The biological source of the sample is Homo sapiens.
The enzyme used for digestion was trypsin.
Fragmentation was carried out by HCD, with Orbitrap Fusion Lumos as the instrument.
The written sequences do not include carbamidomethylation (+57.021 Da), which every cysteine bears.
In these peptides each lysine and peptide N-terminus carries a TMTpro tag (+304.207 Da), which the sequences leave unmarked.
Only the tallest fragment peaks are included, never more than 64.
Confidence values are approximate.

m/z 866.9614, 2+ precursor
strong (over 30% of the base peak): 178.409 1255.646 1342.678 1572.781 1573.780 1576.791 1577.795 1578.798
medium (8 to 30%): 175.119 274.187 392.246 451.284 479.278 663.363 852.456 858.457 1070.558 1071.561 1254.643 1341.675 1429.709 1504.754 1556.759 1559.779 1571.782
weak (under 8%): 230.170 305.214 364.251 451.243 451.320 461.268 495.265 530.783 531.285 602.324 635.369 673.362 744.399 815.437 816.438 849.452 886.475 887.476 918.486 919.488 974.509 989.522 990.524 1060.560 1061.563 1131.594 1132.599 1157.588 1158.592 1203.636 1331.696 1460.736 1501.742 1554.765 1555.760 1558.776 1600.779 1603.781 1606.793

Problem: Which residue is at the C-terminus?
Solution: R = arginine.

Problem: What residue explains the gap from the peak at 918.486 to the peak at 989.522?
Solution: Gap 71.036: alanine (A), residue mass 71.037.

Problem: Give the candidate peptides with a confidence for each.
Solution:
1. SSPSPSAAAAAQEVR [0.99]

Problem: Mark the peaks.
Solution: y1 175.119; y2 274.187; y4 531.285; y5 602.324; y6 673.362; y7 744.399; y8 815.437; y9 886.475; y11 1070.558; y12 1157.588; y13 1254.643; y14 1341.675; b1 392.246; b2 479.278; b4 663.363; b7 918.486; b8 989.522; b9 1060.560; b10 1131.594; b2-H2O 461.268; a1 364.251; a2 451.284; a4 635.369; cleaved tag 305.214; b7 iso1 919.488

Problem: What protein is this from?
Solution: Cullin-4B (CUL4B, Q13620), residues 25 to 39.

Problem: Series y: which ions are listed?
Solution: y1, y2, y4, y5, y6, y7, y8, y9, y11, y12, y13 and y14.

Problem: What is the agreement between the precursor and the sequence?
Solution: By calculation the m/z is 866.9611, which means an error of +0.4 ppm.